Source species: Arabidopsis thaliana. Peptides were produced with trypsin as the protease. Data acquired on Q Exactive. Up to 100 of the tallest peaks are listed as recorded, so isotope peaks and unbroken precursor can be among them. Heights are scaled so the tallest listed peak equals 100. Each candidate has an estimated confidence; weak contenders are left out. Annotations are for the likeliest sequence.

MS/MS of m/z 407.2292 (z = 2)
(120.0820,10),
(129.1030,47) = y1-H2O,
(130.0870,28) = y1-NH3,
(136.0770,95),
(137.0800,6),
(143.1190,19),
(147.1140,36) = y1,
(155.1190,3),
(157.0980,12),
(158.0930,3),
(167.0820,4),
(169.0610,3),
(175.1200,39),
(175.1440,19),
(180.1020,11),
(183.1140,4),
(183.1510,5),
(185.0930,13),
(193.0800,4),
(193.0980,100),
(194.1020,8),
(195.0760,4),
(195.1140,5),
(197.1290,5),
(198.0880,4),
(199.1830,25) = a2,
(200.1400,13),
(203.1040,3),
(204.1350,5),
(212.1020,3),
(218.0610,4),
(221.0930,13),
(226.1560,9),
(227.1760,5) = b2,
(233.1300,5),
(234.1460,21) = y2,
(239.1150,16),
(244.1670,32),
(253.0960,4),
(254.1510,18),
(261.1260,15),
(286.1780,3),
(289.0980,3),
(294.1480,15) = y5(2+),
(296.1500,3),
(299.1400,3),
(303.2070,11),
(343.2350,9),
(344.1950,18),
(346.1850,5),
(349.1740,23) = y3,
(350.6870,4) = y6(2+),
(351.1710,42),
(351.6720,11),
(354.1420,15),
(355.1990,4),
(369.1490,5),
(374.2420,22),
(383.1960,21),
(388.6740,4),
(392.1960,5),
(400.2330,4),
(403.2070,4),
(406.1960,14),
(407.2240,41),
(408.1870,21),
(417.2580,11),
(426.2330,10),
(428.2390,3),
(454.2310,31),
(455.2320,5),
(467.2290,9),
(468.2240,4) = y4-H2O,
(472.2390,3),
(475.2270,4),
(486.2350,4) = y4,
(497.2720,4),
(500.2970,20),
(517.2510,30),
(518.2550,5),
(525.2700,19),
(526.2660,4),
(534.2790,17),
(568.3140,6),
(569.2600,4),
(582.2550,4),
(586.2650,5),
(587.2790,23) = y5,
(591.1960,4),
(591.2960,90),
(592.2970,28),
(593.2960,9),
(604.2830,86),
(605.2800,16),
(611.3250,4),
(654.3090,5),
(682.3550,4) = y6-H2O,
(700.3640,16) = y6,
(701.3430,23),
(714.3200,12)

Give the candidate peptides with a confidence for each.
ILTHN(+0.98)SK [very high, 99%]

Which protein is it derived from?
UDP-glucose 6-dehydrogenase 1 (UGD1, Q9FZE1), residues 140 to 146 (other genes whose proteins hold it: 3).